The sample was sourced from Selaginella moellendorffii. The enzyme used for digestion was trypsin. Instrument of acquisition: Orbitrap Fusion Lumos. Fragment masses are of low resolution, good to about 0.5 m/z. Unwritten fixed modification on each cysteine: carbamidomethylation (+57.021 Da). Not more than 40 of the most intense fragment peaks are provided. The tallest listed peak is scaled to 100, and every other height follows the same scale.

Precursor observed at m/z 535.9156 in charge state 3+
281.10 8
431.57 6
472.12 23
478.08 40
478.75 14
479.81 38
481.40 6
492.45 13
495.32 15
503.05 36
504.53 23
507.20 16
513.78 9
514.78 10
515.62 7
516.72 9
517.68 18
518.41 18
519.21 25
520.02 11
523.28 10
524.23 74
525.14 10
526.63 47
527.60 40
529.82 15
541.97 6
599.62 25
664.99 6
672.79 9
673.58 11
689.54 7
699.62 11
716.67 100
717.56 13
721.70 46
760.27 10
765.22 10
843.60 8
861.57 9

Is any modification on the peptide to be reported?
Yes. To report: oxidation on M4.

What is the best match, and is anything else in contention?
SSSM[Oxidation]DVGQVGFHNPK
Probability: 0.99

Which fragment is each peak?
495.32 is y4, 699.62 is y6 +GF, 492.45 is y9(2+) +GQV, 541.97 is y10(2+) +V, 599.62 is y11(2+) +D, 716.67 is y13(2+) +SM[Oxidation], 478.08 is y13(3+), 760.27 is y14(2+) +S, 524.23 is b5, 507.20 is y14(3+) or b5-NH3, 672.79 is y12(2+) or b13-H2O(2+), 525.14 is b5 13C

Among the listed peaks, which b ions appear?
b5.

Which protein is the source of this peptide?
NFACT RNA-binding domain-containing protein (SELMODRAFT_186866, D8TAF5), residues 100 to 114 (other genes whose proteins hold it: 1).

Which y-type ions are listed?
y4, y6, y9, y10, y11, y13 and y14.

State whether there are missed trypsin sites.
No.